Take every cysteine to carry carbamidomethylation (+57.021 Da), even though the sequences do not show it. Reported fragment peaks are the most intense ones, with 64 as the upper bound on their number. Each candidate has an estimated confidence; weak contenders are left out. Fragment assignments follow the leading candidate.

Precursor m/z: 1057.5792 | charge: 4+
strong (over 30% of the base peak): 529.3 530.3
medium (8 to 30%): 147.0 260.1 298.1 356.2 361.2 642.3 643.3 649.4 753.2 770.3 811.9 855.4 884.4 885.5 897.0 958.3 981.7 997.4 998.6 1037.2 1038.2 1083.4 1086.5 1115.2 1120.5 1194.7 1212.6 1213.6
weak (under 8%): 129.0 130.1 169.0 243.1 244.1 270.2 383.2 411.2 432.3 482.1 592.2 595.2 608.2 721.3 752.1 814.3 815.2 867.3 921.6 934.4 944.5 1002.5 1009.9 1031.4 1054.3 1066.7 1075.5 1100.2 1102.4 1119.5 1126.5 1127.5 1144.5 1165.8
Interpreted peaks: 147.0 y1; 260.1 y2; 361.2 y3; 432.3 y4; 529.3 y5; 642.3 y6; 770.3 y7; 997.4 y9; 1212.6 y11; 811.9 y15++; 855.4 y16++; 1115.2 y32+++; 1031.4 b9; 1144.5 b10; 897.0 b16++; 129.0 y1-H2O; 130.1 y1-NH3; 243.1 y2-NH3; 753.2 b7-H2O; 1126.5 b10-H2O; 1127.5 b10-NH3; 884.4 y8 or b8; 530.3 y5 isotope; 998.6 y9 isotope; 1213.6 y11 isotope
Suggested sequence: TSTPQQQIFIAPQRPVPALGAGQMSPSLLSQLNQIPATIK [90%]
Molecular formula: C188H312N52O56S
Theoretical neutral mass: 4226.2885 Da
Precursor error: -0.2 ppm
Bond coverage: 15 of 39
Protein's organism: Drosophila melanogaster
Precursor neutral mass: 4226.288 Da

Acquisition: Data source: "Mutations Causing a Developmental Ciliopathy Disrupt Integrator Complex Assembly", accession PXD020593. Organisms in this study: Drosophila melanogaster and Homo sapiens. Conditions of this sample: strain: S2. The protease used was trypsin. Mass spectrometer used: Orbitrap Fusion. The fragment scans are low resolution (about ±0.5 m/z).